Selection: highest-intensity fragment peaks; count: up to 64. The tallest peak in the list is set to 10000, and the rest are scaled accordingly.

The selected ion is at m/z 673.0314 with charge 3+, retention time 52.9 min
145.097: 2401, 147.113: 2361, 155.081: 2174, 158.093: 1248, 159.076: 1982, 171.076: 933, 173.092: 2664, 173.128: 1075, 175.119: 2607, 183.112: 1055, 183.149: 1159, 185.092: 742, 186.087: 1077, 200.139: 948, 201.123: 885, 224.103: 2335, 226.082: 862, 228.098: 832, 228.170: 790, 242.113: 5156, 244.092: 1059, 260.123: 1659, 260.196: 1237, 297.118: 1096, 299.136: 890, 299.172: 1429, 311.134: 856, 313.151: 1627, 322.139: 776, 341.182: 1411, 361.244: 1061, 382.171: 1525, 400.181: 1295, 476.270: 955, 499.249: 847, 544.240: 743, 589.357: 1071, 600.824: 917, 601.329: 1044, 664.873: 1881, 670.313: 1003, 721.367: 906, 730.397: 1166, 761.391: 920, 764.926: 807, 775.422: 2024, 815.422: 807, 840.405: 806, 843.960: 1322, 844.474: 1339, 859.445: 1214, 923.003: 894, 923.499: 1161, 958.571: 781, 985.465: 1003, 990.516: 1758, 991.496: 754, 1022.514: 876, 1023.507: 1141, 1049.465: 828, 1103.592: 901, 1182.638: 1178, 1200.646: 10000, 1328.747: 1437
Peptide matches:
- ATSASATVKPLSQGELDTLK: high, 99%
Mods: none; Chemical formula: C86H149N23O32; Mass error: -0.8 ppm; Intensity explained: 62%; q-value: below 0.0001; Protein's organism: Phaeocystis antarctica; Neutral mass: 2016.072 Da
Fragment matches:
147.113  y1
260.196  y2
361.244  y3
476.270  y4
589.357  y5
775.422  y7
990.516  y9
1103.592  y10
1200.646  y11
600.824  y11++
1328.747  y12
664.873  y12++
764.926  y14++
843.960  y16++
923.003  y18++
173.092  b2
260.123  b3
1182.638  y11-H2O
155.081  b2-H2O
242.113  b3-H2O
313.151  b4-H2O
400.181  b5-H2O
145.097  a2
158.093  internal-QG-CO
159.076  internal-SA
173.128  internal-TV-CO
183.112  internal-TV-H2O
186.087  internal-QG
201.123  internal-TV
228.170  internal-VK
601.329  y11++ 13C
923.499  y18++ 13C

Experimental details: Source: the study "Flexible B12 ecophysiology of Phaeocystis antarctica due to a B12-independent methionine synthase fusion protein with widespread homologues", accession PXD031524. The sample analysed here came from Phaeocystis antarctica. Enzyme used for proteolysis: trypsin. The instrument used was Q Exactive.